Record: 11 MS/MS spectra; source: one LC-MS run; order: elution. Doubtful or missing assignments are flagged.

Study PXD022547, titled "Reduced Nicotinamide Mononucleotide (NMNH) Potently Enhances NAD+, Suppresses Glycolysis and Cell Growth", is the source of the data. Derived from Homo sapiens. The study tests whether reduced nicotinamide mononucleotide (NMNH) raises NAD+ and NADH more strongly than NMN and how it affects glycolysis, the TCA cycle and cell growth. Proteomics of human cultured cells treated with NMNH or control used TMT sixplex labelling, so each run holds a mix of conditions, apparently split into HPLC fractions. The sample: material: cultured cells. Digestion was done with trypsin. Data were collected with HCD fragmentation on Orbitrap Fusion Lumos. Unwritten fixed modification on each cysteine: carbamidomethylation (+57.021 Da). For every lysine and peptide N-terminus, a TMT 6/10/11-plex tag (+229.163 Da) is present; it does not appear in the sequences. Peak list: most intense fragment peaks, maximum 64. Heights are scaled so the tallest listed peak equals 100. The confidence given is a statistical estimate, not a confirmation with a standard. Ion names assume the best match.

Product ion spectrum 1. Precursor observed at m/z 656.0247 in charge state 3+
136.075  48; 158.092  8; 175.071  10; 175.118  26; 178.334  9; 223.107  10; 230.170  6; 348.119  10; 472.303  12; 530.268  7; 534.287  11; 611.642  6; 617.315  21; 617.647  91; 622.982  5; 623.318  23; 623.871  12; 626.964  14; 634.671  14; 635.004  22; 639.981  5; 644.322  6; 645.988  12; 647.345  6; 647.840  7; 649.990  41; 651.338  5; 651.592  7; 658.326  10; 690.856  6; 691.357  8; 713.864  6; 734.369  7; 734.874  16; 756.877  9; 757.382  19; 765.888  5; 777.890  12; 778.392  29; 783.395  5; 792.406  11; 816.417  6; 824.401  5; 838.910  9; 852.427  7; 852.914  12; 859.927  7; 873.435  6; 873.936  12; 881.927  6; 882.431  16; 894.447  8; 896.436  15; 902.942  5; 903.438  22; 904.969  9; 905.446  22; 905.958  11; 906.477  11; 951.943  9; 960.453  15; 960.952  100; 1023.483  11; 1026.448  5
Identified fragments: y(1)-NH3 (158.092), y(1) (175.118), y(4)-H2O 2+ (223.107), tag ion (230.170), b(4) 2+ (472.303), y(9) (1023.483)
Rank 1: IQKDHHQASNSSR
Match confidence: 0.60

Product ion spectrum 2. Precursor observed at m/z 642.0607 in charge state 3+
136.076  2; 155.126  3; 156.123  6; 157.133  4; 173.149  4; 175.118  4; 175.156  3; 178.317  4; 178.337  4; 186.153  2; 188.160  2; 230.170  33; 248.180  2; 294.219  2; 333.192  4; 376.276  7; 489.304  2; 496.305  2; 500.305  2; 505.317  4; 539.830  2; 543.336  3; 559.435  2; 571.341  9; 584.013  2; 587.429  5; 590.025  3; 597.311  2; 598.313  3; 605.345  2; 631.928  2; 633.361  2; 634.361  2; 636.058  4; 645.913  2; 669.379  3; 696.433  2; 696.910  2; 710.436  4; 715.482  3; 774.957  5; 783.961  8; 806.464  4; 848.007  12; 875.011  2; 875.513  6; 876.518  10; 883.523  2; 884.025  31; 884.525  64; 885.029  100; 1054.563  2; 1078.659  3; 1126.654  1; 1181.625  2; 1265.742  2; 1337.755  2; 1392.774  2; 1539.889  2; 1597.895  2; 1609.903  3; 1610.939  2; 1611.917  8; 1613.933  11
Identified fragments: tag ion (230.170), b(1) 2+ (294.219), y(1) (376.276), y(4) 2+ (496.305), y(2) (505.317), y(5) 2+ (539.830), a(1) (559.435), b(1) (587.429), y(6) 2+ (605.345), y(3) (634.361), p-H2O 3+ (636.058), b(5) 2+ (645.913), y(7) 2+ (669.379), b(6) 2+ (710.436), b(2) (715.482), b(7) 2+ (774.957), y(5) (1078.659), y(7) (1337.755)
Rank 1: KQMSKEEK
Match confidence: 0.90
Molecular formula: C73[13C]16H154N16[15N]4O23S | Precursor error: -1.7 ppm | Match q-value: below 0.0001 | From protein: DNA topoisomerase 1 (TOP1, P11387) | Organism: Homo sapiens | Residues the ladder does not order: none

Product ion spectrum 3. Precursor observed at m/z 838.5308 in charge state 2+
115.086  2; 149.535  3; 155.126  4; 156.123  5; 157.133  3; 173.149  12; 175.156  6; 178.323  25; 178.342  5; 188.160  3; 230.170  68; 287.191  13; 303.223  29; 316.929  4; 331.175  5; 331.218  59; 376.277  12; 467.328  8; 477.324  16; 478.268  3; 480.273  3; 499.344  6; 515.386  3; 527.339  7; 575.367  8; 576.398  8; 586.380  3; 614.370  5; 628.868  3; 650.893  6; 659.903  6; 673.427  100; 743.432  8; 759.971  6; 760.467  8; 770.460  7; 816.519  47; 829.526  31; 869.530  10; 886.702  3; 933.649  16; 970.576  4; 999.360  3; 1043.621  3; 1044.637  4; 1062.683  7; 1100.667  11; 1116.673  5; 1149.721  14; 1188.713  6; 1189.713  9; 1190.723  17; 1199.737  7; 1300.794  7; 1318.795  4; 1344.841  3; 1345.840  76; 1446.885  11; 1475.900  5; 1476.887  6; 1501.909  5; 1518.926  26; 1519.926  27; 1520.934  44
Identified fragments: tag ion (230.170), a(1) (303.223), b(1) (331.218), y(1) (376.277), y(4) 2+ (467.328), y(2) (477.324), a(3) (499.344), b(3) (527.339), y(6) 2+ (575.367), y(3) (576.398), a(4) (586.380), b(4) (614.370), b(8) 2+ (650.893), y(8) 2+ (673.427), int(PVSEK) (770.460), p-H2O 2+ (829.526), int(PVSEKV) (869.530), y(4) (933.649), y(5) (1062.683), b(6) (1100.667), y(6) (1149.721), b(7) (1199.737), b(8) (1300.794), y(8) (1345.840)
Rank 1: TPVSEKVTK
Match confidence: 0.99
Molecular formula: C67[13C]12H137N14[15N]3O21 | Precursor error: -1.1 ppm | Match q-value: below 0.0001 | From protein: Albumin (ALB, P02769) | Organism: Bos taurus | Residues the ladder does not order: P2-V3

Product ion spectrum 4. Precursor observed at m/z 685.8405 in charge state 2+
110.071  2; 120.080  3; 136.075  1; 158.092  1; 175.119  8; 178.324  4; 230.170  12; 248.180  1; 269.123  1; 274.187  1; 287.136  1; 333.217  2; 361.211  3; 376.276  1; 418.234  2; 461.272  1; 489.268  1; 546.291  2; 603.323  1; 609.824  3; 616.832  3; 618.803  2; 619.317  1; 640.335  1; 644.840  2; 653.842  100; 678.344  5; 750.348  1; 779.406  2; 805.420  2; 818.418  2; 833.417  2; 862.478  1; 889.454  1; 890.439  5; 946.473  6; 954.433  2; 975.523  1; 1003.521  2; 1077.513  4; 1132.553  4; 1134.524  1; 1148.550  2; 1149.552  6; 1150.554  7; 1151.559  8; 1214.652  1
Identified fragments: imm F (120.080), y(1)-NH3 (158.092), y(1) (175.119), tag ion (230.170), y(2)-NH3 (287.136), a(1) (333.217), b(1) (361.211), b(2) (418.234), a(3) (461.272), b(3) (489.268), b(4) (546.291), y(5)-H2O (603.323), p-CH4SO 2+ (653.842), b(6) (750.348), y(8)-CH4SO (818.418), b(7)-CH4SO (833.417), y(9)-CH4SO (889.454), b(8)-CH4SO (890.439), y(10)-CH4SO (946.473), b(8) (954.433), b(9)-CH4SO (1003.521)
Rank 1: MGAGM(ox)GFGLER
Match confidence: 0.90
Molecular formula: C55[13C]4H96N15[15N]O17S2 | Precursor error: -1.5 ppm | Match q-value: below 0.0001 | From protein: Heterogeneous nuclear ribonucleoprotein M (HNRNPM, P52272) | Organism: Homo sapiens | Residues the ladder does not order: M5-G6, F7-G8, L9-E10

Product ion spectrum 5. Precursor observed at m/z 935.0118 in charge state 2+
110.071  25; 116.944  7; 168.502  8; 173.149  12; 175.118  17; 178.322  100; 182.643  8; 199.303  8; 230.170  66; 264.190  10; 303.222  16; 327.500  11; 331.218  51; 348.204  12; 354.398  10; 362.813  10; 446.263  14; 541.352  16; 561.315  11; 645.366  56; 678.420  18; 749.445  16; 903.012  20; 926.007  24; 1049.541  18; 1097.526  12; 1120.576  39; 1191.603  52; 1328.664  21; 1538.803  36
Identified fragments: imm H (110.071), y(1) (175.118), tag ion (230.170), a(1) (303.222), b(1) (331.218), int(PLH) (348.204), b(3) (541.352), int(PLHAAA) (561.315), y(6) (645.366), b(4) (678.420), b(5) (749.445), p-H2O 2+ (926.007), y(10) (1049.541), y(11) (1120.576), y(12) (1191.603), y(13) (1328.664), y(15) (1538.803)
Rank 1: TPLHAAAFADNVSGLR
Match confidence: 0.90
Molecular formula: C80[13C]4H134N23[15N]O24 | Precursor error: -0.9 ppm | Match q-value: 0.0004 | From protein: Serine/threonine-protein phosphatase 6 regulatory ankyrin repeat subunit C (ANKRD52, Q8NB46) | Organism: Homo sapiens | Residues the ladder does not order: P2-L3, A7-D10, N11-L15

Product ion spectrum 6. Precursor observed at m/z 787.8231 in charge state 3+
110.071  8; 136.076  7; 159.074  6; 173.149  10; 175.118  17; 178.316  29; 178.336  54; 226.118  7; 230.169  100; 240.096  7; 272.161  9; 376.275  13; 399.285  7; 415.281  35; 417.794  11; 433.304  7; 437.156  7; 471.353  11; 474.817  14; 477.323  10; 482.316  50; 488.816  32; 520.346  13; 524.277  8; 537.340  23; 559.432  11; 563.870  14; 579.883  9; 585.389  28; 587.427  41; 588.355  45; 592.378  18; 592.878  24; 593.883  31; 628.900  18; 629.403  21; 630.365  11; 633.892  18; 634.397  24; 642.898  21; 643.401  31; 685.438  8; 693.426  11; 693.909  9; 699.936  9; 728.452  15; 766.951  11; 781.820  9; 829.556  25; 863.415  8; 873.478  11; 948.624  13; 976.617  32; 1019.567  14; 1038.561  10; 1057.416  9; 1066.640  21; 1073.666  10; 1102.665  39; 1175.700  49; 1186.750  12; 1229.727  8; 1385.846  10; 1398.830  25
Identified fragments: tag ion (230.169), y(1) (376.275), b(3) 2+ (415.281), y(3) 2+ (417.794), y(2) (477.323), y(4) 2+ (482.316), b(4) 2+ (488.816), b(5) 2+ (537.340), a(1) (559.432), b(1) (587.427), y(6) 2+ (588.355), b(6) 2+ (593.883), b(7)-NH3 2+ (633.892), b(7)-NH3 2+ iso1 (634.397), y(8) 2+ (693.426), y(9) 2+ (766.951), p-H2O 3+ (781.820), b(3) (829.556), a(4) (948.624), b(4) (976.617), b(5) (1073.666), y(6) (1175.700), b(6) (1186.750), y(8) (1385.846), b(8) (1398.830)
Rank 1: KIEFPLPDEKTK
Match confidence: 0.99
Molecular formula: C99[13C]16H189N19[15N]4O28 | Precursor error: -0.7 ppm | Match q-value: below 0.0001 | From protein: 26S proteasome regulatory subunit 4 (PSMC1, P62191) | Organism: Homo sapiens | Residues the ladder does not order: I2-E3, P7-D8

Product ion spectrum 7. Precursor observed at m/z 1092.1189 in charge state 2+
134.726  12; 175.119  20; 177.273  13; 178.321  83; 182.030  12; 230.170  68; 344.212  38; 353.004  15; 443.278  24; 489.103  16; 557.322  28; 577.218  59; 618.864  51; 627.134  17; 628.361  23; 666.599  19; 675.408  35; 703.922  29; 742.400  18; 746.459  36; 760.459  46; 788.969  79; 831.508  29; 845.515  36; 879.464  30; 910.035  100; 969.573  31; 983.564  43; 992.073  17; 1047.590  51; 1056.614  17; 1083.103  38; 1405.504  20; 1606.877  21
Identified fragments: tag ion (230.170), b(1) (344.212), b(2) (443.278), b(3) (557.322), b(8) 2+ (618.864), b(4) (628.361), b(9) 2+ (675.408), b(10) 2+ (703.922), b(6) (742.400), b(11) 2+ (760.459), b(12) 2+ (788.969), b(13) 2+ (845.515), b(7) (879.464), b(14) 2+ (910.035), b(15) 2+ (983.564), b(16) 2+ (1047.590), p-H2O 2+ (1083.103)
Rank 1: NVNAGGHKLGLGLEFQA
Match confidence: 0.99
Molecular formula: C92[13C]8H161N25[15N]2O27 | Precursor error: -1.5 ppm | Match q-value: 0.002 | From protein: Non-selective voltage-gated ion channel VDAC1 (VDAC1, P21796) | Organism: Homo sapiens | Residues the ladder does not order: none

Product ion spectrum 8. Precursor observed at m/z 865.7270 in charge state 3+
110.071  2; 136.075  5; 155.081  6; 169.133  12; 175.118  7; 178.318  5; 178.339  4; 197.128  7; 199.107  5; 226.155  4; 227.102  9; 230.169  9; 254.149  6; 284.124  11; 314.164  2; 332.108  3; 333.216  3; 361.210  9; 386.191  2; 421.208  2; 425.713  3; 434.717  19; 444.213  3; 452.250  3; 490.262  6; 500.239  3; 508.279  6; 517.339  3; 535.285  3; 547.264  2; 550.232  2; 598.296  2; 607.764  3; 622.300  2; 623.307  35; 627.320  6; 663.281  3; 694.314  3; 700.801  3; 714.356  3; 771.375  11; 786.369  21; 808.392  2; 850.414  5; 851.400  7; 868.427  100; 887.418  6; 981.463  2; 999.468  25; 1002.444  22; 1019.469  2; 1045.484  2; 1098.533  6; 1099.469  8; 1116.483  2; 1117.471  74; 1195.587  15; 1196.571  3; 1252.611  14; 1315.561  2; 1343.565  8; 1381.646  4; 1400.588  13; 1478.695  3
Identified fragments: imm H (110.071), imm Y (136.075), int(GP) (155.081), int(PV-CO) (169.133), y(1) (175.118), int(PV) (197.128), int(PE-CO) (199.107), int(PE) (227.102), tag ion (230.169), int(GPV) (254.149), int(PEG) (284.124), y(5) 2+ (314.164), int(TDD) (332.108), a(1) (333.216), b(1) (361.210), y(7) 2+ (386.191), y(8)-H2O 2+ (425.713), y(8) 2+ (434.717), y(4) (490.262), y(9) 2+ (500.239), b(2) (508.279), y(11) 2+ (598.296), b(3) (623.307), y(5) (627.320), y(6) (714.356), y(7) (771.375), b(4) (786.369), y(8)-H2O (850.414), y(8)-NH3 (851.400), y(8) (868.427), b(5) (887.418), y(9)-H2O (981.463), y(9) (999.468), b(6) (1002.444), y(10) (1098.533), b(7)-H2O (1099.469), b(7) (1117.471), y(11) (1195.587), y(12) (1252.611), b(9) (1343.565), y(13) (1381.646), b(10) (1400.588), y(14) (1478.695)
Rank 1: MFDYTDDPEGPVMPGSHSVER
Match confidence: 0.99
Molecular formula: C109[13C]4H168N27[15N]O38S2 | Precursor error: -1.1 ppm | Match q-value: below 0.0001 | From protein: Nuclear cap-binding protein subunit 1 (NCBP1, Q09161) | Organism: Homo sapiens | Residues the ladder does not order: S18-E20

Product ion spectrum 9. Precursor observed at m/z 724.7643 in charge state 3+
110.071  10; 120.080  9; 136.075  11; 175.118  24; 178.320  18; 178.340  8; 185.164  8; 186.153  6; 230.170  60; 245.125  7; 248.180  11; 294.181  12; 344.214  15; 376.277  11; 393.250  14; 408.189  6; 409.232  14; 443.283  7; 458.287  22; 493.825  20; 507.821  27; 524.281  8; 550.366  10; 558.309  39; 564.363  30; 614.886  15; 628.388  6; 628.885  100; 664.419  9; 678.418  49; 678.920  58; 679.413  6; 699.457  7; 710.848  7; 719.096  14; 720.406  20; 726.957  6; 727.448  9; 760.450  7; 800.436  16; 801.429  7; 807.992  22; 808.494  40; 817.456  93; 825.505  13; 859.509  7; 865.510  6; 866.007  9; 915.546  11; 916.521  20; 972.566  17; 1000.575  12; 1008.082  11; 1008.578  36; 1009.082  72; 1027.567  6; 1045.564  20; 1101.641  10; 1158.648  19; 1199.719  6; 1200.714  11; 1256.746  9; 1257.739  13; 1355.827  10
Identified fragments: imm Y (136.075), y(1) (175.118), tag ion (230.170), y(2)-NH3 (245.125), int(VPP) (294.181), b(1) (344.214), int(VPPV) (393.250), y(3)-NH3 (408.189), y(7) 2+ (409.232), b(2) (443.283), b(4) 2+ (458.287), b(5) 2+ (507.821), y(4) (524.281), b(3) (558.309), b(6) 2+ (564.363), b(7) 2+ (628.885), b(8) 2+ (678.418), b(8) 2+ iso1 (678.920), int(KVLE) (699.457), p-NH3 3+ (719.096), y(6) (720.406), y(7)-NH3 (800.436), y(12) 2+ (807.992), y(12) 2+ iso1 (808.494), y(7) (817.456), y(13) 2+ (865.510), y(13) 2+ iso1 (866.007), y(8) (916.521), y(9)-H2O (1027.567), y(9) (1045.564), y(10) (1158.648), b(7) (1256.746), b(7) iso1 (1257.739), b(8) (1355.827)
Rank 1: NVDKVLEVPPVVYSR
Match confidence: 0.99
Molecular formula: C94[13C]8H168N22[15N]2O27 | Precursor error: -0.4 ppm | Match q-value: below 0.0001 | From protein: Cytosolic acyl coenzyme A thioester hydrolase (ACOT7, O00154) | Organism: Homo sapiens | Residues the ladder does not order: P10-V11, V12-S14

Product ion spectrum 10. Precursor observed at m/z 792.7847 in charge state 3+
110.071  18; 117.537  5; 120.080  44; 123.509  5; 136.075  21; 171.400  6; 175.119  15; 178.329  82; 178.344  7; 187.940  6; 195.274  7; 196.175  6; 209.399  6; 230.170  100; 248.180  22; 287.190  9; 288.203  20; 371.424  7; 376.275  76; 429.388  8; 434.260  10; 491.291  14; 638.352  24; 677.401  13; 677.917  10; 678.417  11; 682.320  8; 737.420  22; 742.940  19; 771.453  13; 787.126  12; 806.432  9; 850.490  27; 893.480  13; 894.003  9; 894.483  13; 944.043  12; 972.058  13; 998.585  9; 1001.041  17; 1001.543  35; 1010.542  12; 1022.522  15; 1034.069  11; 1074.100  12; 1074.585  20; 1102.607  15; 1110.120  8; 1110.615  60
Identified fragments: imm F (120.080), tag ion (230.170), b(1) (287.190), y(1) (376.275), b(2) (434.260), b(4) (638.352), y(4) (677.401), b(8) 2+ (677.917), b(8) 2+ iso1 (678.417), b(5) (737.420), b(6) (850.490), y(6) (893.480), b(12) 2+ (894.003), y(6) iso1 (894.483), y(13) 2+ (972.058), b(14) 2+ (1001.041), b(14) 2+ iso1 (1001.543), y(7) (1022.522)
Rank 1: GFGFVLFKESESVDK
Match confidence: 0.99
Molecular formula: C103[13C]12H177N20[15N]3O30 | Precursor error: -1.0 ppm | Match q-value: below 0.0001 | From protein: Heterogeneous nuclear ribonucleoprotein D0 (HNRNPD, Q14103) | Organism: Homo sapiens | Residues the ladder does not order: G3-F4, F7-K8, S10-E11, V13-D14

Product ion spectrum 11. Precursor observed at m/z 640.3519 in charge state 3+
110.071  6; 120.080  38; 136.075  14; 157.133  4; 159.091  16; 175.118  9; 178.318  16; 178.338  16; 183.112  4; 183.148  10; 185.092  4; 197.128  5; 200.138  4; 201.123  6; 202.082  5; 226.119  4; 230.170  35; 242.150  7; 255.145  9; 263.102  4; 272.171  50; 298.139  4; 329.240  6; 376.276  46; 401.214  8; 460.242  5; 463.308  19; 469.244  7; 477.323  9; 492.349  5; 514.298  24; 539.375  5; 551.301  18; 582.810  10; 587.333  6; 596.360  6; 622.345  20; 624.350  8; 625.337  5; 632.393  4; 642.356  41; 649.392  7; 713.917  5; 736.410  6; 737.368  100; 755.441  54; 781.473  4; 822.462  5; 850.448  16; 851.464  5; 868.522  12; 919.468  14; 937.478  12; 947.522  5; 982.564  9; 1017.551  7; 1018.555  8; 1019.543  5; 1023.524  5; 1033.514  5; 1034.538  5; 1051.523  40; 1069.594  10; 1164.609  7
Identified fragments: imm F (120.080), y(1) (175.118), int(IS-H2O) (183.112), int(IS) (201.123), int(SN) (202.082), tag ion (230.170), int(LQ) (242.150), y(2)-NH3 (255.145), y(2) (272.171), y(3) (401.214), y(4) (514.298), b(3) (551.301), b(4) (622.345), y(5)-H2O (624.350), y(5) (642.356), b(5) (737.368), y(6) (755.441), b(6) (850.448), y(7) (868.522), b(7)-H2O (919.468), b(7) (937.478), y(8) (982.564), a(8) (1023.524), b(8)-H2O (1033.514), b(8) (1051.523), y(9) (1069.594), b(9) (1164.609)
Rank 1: SSFADISNLLQIEPR
Match confidence: 0.99
Molecular formula: C82[13C]4H140N21[15N]O27 | Precursor error: -1.3 ppm | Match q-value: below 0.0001 | From protein: Mitochondrial import receptor subunit TOM34 (TOMM34, Q15785) | Organism: Homo sapiens | Residues the ladder does not order: S1-F3